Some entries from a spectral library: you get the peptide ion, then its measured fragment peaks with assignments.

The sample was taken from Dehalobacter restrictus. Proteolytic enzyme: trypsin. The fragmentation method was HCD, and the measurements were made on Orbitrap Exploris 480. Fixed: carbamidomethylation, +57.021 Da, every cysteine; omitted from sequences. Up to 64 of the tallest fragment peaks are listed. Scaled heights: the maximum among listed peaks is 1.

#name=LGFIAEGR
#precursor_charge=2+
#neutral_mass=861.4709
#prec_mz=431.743
#MZ	Intensity	ion
110.071	1.00
120.081	0.69	imm F
127.087	0.07
129.102	0.42
130.086	0.22
136.076	0.14
141.102	0.09
143.118	0.06	a2
147.113	0.33
158.092	0.07	y1-NH3
162.102	0.11
166.061	0.54
169.061	0.07
169.097	0.07
171.113	0.13	b2
175.119	0.35	y1
183.149	0.13
185.165	0.11
186.124	0.51
195.077	0.06
197.129	0.06
201.123	0.13
204.134	0.53
207.124	0.25
208.953	0.10
211.144	0.33
213.087	0.06
214.119	0.08
225.099	0.13
232.141	0.13	y2
233.165	0.08
235.119	0.76
251.151	0.08
261.973	0.37
274.188	0.31
302.086	0.06
303.202	0.21
314.135	0.08
317.218	0.22
318.182	0.07	b3
324.228	0.31
328.187	0.06
329.189	0.08
330.193	0.08
359.106	0.13
382.746	0.06
387.271	0.22
388.220	0.07
413.735	0.06
414.111	0.13
416.286	0.13
423.296	0.08
434.251	0.06
472.324	0.06
532.315	0.06
533.319	0.11
545.304	0.22	y5
626.423	0.41
646.403	0.10
647.406	0.17
676.230	0.07
692.371	0.14	y6
749.393	0.58	y7
879.544	0.07
Conf.: firm

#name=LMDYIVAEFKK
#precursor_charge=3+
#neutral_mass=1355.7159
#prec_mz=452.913
#MZ	Intensity	ion
120.081	0.27	imm F
124.112	0.07
129.102	0.89	y1-H2O
130.086	0.11	y1-NH3
136.076	0.55	imm Y
143.118	0.07	internal VA-CO
147.113	0.22	y1
169.134	1.00
171.113	0.11	internal VA
173.092	0.06	internal AE-CO
174.059	0.04
175.119	0.06
185.056	0.05
185.165	0.08	internal IV-CO
197.128	0.04
199.108	0.07
199.181	0.05
201.069	0.05
201.087	0.10	internal AE
201.123	0.05
203.067	0.05
213.161	0.06	internal IV
217.137	0.52	a2
219.080	0.09	internal MD-CO
227.103	0.07
231.062	0.06
245.132	0.12	b2
247.075	0.28	internal MD
249.160	0.20	internal YI-CO
251.103	0.71	internal DY-CO
257.198	0.05	y2-H2O
275.208	0.23	y2
276.171	0.37	internal FK
277.155	0.10	internal YI
279.098	0.44	internal DY
294.181	0.07
300.156	0.14	internal VAE
317.219	0.05
318.182	0.04
348.155	0.06	internal AEF
360.159	0.41	b3
392.181	0.22	internal DYI
410.138	0.32	internal MDY
419.228	0.06
422.276	0.34	y3
430.302	0.04
435.333	0.05
447.223	0.05	internal VAEF
476.252	0.04	internal AEFK
491.250	0.04	internal DYIV
495.227	0.26	a4
505.265	0.04
523.223	0.20	b4
533.309	0.11	y4-H2O
551.319	0.24	y4
565.334	0.05
577.371	0.14
608.312	0.06
622.356	0.79	y5
676.439	0.09
721.424	0.86	y6
834.507	0.36	y7
997.570	0.11	y8
1112.598	0.11	y9
Conf.: firm

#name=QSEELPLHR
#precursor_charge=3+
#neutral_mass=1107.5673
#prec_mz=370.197
#MZ	Intensity	ion
110.071	0.15	imm H
112.087	0.04	imm R-NH3
120.081	0.19
126.055	0.17
129.055	0.05
129.102	0.08
130.050	0.03
130.086	0.05
136.076	0.33
147.112	0.08
154.050	0.07
156.593	0.04	y2²⁺
158.093	0.04	y1-NH3
169.061	0.05
170.061	0.04
171.076	0.19
175.119	0.45	y1
183.149	0.09
185.165	0.04
189.087	0.08	internal SE-CO
197.129	0.05
198.087	0.10	b2-H2O
199.071	0.11	b2-NH3
215.139	0.10
217.082	0.09	internal SE
231.098	0.03	internal EE-CO
241.082	0.10	internal EE-H2O
252.146	0.03
259.093	0.09	internal EE
261.662	0.50	y4²⁺
274.188	0.20
285.010	0.05
295.151	0.05	y2-NH3
305.828	0.03
310.104	0.04
312.178	0.41	y2
318.203	0.07	y5²⁺
319.111	0.04
327.129	0.09	b3-H2O
328.114	0.04	b3-NH3
346.123	0.05	internal SEE
354.214	0.48
355.071	0.08
373.720	0.04	y6-H2O²⁺
387.271	0.16
425.262	0.34	y3
428.177	0.06
429.235	0.04
435.247	0.03
438.241	0.04	y7-H2O²⁺
442.224	0.03
456.172	0.33	b4-H2O
462.230	0.04
474.182	0.03	b4
505.288	0.07	y4-NH3
514.300	0.03
522.314	1.00	y4
551.338	0.05
569.257	0.14	b5-H2O
608.358	0.05
635.397	0.09	y5
761.416	0.04
764.440	0.05	y6
848.447	0.04
Conf.: firm

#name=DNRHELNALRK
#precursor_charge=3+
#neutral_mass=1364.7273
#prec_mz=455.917
#MZ	Intensity	ion
110.071	0.29	imm H
112.087	0.06	imm R-NH3
115.087	0.06
129.102	0.35	y1-H2O
130.086	0.17	y1-NH3
136.075	0.09
147.113	0.26	y1
175.119	0.18
197.129	0.07
215.139	0.08
248.125	0.45
260.198	0.06
262.123	0.36	b4²⁺
267.117	0.44
268.166	0.06
269.131	0.10
284.143	0.28
312.646	0.36
317.218	0.06
325.672	0.06
326.644	0.91	b5²⁺
338.154	0.06
355.180	0.17
357.734	0.07	y6²⁺
359.241	0.13
360.183	0.10
369.186	0.14
374.876	0.06
383.186	0.32	b6²⁺
386.177	0.17	b3
407.215	0.15
407.545	0.17
411.899	0.07
412.267	0.08
413.219	0.34
414.271	0.42
416.300	0.17	y3
417.574	0.16	y10³⁺
428.297	0.10
440.207	0.20	b7²⁺
444.236	0.06
444.571	0.10
449.913	0.17	precursor-H2O³⁺
450.243	0.31	precursor-NH3³⁺
473.283	0.31
475.725	0.06	b8²⁺
487.335	0.39	y4
495.243	0.07	a4
497.219	0.10
510.304	0.06
523.237	0.64	b4
528.313	0.32
537.253	0.11	internal NRHE
584.351	0.20	y5-NH3
586.367	0.18
599.351	0.41
601.378	1.00	y5
612.347	0.12
619.323	0.13
624.285	0.07	a5
652.280	0.41	b5
697.434	0.06	y6-NH3
714.461	0.37	y6
843.507	0.11	y7
Conf.: firm